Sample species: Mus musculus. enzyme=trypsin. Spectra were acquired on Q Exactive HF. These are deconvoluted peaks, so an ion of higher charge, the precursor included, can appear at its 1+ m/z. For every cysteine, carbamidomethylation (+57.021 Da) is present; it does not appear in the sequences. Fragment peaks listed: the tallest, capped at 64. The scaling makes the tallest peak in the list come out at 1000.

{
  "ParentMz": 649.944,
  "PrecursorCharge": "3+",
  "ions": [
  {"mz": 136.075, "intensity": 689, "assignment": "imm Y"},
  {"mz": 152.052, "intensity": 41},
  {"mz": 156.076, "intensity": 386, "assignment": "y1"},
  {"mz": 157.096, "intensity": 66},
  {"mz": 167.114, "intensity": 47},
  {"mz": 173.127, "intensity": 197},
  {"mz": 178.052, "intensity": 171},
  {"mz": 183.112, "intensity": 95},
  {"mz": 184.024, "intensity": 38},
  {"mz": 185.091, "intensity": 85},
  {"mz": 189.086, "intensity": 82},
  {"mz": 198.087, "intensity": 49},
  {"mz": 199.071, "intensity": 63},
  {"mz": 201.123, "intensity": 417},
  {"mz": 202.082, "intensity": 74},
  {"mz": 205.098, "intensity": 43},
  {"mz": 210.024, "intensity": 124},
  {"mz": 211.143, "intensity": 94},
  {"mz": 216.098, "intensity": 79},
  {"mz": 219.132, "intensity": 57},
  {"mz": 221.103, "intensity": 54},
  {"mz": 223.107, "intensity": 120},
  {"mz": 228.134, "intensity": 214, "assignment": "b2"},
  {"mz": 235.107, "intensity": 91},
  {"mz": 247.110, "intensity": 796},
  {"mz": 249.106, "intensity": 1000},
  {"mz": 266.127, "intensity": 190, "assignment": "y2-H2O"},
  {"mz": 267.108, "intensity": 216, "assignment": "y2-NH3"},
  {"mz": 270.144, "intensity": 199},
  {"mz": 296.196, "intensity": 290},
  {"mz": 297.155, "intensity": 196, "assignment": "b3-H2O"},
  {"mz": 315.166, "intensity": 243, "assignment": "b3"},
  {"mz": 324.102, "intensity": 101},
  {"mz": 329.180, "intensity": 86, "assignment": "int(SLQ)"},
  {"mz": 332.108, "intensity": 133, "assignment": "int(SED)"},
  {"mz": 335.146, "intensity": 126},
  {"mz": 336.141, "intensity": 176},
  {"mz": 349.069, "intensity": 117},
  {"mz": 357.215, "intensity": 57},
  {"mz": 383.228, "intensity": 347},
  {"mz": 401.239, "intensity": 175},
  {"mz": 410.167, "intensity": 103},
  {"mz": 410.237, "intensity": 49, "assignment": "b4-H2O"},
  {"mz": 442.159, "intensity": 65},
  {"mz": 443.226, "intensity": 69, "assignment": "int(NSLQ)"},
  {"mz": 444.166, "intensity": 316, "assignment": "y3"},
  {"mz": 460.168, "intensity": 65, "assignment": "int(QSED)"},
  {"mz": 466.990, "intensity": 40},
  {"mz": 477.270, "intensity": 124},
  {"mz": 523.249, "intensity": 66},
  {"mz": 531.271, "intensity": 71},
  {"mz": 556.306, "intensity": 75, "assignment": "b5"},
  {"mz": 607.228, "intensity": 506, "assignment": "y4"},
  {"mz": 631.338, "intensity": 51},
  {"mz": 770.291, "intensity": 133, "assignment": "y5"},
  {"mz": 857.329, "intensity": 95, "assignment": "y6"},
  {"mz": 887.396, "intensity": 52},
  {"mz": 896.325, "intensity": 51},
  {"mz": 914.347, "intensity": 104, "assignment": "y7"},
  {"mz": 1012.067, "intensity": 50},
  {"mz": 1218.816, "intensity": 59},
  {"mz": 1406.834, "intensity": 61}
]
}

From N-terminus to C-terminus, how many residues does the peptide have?
Its length is 16 residues.

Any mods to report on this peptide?
No, there is none to report.

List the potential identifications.
#1 INSLQSEDFGSYYCQH, confident, 99%

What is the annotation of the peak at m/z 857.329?
mz=857.329; ion=y6; description=the last 6 residues (SYYCQH), charge 1+

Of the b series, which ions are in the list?
b2, b3 and b5.

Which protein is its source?
Immunoglobulin kappa variable 12-46 (Igkv12-46, A0A140T8P6), residues 95 to 110; the same sequence is also encoded elsewhere (other genes: 1).